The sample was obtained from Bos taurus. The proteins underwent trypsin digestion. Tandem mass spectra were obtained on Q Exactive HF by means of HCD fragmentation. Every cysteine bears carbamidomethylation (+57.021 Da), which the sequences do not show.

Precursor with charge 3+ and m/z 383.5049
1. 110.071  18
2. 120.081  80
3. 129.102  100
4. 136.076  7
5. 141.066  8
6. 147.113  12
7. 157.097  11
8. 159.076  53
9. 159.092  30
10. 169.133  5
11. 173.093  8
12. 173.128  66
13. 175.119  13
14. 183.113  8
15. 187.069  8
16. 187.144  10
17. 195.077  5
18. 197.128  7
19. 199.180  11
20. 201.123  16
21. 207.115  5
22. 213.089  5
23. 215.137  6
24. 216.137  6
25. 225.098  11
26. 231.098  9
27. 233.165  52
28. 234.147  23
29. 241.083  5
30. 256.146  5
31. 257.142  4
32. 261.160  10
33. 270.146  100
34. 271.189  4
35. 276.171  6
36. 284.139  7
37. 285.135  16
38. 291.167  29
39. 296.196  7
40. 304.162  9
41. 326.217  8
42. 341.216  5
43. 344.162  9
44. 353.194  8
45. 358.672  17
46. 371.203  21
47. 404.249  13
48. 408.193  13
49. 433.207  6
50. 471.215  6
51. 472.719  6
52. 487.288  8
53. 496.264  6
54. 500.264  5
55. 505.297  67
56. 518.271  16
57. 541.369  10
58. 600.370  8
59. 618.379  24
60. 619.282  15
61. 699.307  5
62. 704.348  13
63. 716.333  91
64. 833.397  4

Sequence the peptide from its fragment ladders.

With a charge of 3+, the precursor at m/z 383.5049 amounts to 1147.493 Da as a neutral molecule.

From the C-terminus, the y series, with water plus one proton (19.018) as its origin:
y1 147.113: +128.095 = K
y2 234.147: +87.034 = S
y3 371.203: +137.056 = H
y4 518.271: +147.068 = F
y5 704.348: +186.077 = W
y6 833.397: +129.049 = E
What is left from the last y ion to MH+: 315.10 = a mass that would fit E + W

So far the sequence reads [315.10]EWFHSK, with masses in place of the unread parts.

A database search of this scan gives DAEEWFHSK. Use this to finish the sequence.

DAE accounts for the 315.10 gap (calc. 315.107).
Calculated mass 1147.493 Da; observed 1147.493 Da.

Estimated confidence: 0.99
Peak labels:
129.102 → y1-H2O
120.081 → imm(F)
159.076 → a2
159.092 → imm(W)
234.147 → y2
371.203 → y3
110.071 → imm(H)
518.271 → y4
704.348 → y5
408.193 → y6-H2O^2+
147.113 → y1
344.162 → y5-NH3^2+
187.069 → b2
353.194 → y3-H2O
472.719 → y7-H2O^2+
216.137 → y2-H2O
471.215 → int(WFH)
500.264 → y4-H2O
833.397 → y6
Probably mixed in: FLTLGSK (2+), giving b2 261.160, y3 291.167, y4 404.249, y5 505.297, y6 618.379